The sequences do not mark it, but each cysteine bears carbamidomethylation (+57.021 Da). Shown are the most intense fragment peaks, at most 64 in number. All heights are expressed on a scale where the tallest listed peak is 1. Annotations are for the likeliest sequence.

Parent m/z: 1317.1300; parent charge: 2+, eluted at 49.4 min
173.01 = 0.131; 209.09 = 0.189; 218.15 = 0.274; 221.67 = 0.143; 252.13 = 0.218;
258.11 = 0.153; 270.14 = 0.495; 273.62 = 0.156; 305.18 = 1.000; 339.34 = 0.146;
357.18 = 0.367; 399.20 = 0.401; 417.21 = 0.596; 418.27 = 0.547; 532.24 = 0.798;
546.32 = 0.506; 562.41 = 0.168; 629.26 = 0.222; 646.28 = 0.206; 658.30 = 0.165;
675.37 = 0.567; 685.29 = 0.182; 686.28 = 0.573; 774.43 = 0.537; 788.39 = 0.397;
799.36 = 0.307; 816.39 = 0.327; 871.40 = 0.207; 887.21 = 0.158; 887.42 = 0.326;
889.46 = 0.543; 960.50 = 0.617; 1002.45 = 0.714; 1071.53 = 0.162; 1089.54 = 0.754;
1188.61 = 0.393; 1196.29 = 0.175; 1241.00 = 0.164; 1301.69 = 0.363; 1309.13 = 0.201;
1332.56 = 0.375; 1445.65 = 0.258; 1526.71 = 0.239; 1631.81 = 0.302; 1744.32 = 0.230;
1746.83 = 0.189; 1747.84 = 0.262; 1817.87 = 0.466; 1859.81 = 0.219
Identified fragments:
y2	218.15
b2-H2O	252.13
internal EQ	258.11
b2	270.14
y3	305.18
internal VEQ	357.18
b3-H2O	399.20
b3	417.21
y4	418.27
b4	532.24
y5	546.32
b5-NH3	629.26
b5	646.28
y6	675.37
b6-H2O	685.29
b6-NH3	686.28
y7	774.43
a7	788.39
b7-NH3	799.36
b7	816.39
b8	887.42
y8	889.46
y9	960.50
b9	1002.45
y10-H2O	1071.53
y10	1089.54
y11	1188.61
y12	1301.69
b12	1332.56
b13	1445.65
b14-H2O	1526.71
y15	1631.81
y16	1746.83
y16 13C	1747.84
y17	1817.87
b17	1859.81
Candidate: (+26.02)-DKFDNGLADTNDLVEADVEQLSAK (0.90)
Precursor mass error: -1.9 ppm; Share of listed intensity explained: 87%; Backbone bonds with an ion: 18 of 23; Taxon: Flavobacterium johnsoniae; Order taken from the database: D1-K2, G6-L7, T10-D12, A23-K24

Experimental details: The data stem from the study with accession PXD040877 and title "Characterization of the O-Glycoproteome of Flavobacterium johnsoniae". The material is from Flavobacterium johnsoniae UW101. Recorded for this sample: strain: UW101; extract: SDS-PAGE gel bands, trypsin digest. The protease used was trypsin. MS instrument: Orbitrap Fusion Lumos.